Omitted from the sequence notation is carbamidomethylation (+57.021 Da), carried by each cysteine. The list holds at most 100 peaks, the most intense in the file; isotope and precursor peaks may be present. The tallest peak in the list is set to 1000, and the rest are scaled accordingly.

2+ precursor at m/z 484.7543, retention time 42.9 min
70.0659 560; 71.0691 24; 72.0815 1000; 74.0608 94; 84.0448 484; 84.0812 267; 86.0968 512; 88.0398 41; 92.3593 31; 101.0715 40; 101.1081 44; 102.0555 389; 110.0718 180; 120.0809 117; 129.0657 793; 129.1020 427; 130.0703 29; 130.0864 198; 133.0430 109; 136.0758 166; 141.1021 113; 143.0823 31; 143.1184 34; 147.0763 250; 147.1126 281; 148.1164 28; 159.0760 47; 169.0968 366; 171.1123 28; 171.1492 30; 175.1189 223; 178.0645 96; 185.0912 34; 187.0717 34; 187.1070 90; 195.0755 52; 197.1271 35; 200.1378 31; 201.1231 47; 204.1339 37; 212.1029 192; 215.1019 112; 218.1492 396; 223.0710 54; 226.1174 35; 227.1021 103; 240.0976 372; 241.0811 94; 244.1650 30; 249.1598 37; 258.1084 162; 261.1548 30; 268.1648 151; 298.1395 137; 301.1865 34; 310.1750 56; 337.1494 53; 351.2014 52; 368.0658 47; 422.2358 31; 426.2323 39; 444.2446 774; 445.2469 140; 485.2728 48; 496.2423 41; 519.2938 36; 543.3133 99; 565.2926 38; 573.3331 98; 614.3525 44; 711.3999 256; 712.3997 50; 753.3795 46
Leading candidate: EQPAVPEAK
Confidence in the match: very strong
PTMs: none
Calculated monoisotopic mass: 967.4975 Da
Error: -3.5 ppm
Explained intensity: 65%
Organism: Glycine max
Stretches of unproven order: E1-Q2, P6-E7
Marked peaks:
72.0815: immonium V
444.2446: y4
70.0659: immonium P
84.0448: immonium E-H2O
129.1020: y1-H2O
218.1492: y2
102.0555: a1
240.0976: b2-H2O
169.0968: int(PA)
147.1126: y1
84.0812: immonium K-NH3
711.3999: y7
130.0864: y1-NH3
258.1084: b2
268.1648: int(PAV)
445.2469: y4 isotope
298.1395: int(PEA)
141.1021: int(PA-CO)
227.1021: int(PE)
543.3133: y5
241.0811: b2-NH3
337.1494: b3-H2O
712.3997: y7 isotope
201.1231: y2-NH3
101.1081: immonium K
614.3525: y6
101.0715: immonium Q
426.2323: y4-H2O
226.1174: int(QP)
197.1271: int(VP)
143.1184: int(AV-CO)
200.1378: y2-H2O
171.1123: int(AV)
148.1164: y1 isotope
71.0691: immonium P isotope

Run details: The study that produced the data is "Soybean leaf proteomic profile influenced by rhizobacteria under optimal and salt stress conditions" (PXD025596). Source organism: Glycine max. The sample: material: leaf; setting: growth chamber, vermiculite; time: 28 days after planting. enzyme=trypsin. Acquired on Q Exactive HF.